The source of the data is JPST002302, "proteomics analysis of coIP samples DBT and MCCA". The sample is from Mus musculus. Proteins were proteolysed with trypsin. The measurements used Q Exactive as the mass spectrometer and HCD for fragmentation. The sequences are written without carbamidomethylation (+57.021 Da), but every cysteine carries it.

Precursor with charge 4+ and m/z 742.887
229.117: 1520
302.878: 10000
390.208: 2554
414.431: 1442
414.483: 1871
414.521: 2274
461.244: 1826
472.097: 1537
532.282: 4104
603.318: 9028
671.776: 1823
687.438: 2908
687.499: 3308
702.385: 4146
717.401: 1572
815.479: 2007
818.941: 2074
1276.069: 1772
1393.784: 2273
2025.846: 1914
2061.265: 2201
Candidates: {"DIM[Oxidation]VTIRPHVLTPFVEECLVAAAGGTR": "90%"}
Modifications: oxidation on M3; Elemental formula: C130H214N36O39S2; Calculated monoisotopic mass: 2967.5310 Da; Matched intensity: 41%; Protein match: Electrogenic aspartate/glutamate antiporter SLC25A13, mitochondrial (Slc25a13, Q9QXX4); Location: 185-211; Protein's organism: Mus musculus; Order not fixed by the main ion series: D1-I2, M3-F14, V15-L19, G24-R27
Ion assignments: y7 at 603.318, y8 at 702.385, y6 at 532.282, y4 at 390.208, b14^2 at 818.941, y5 at 461.244, b2 at 229.117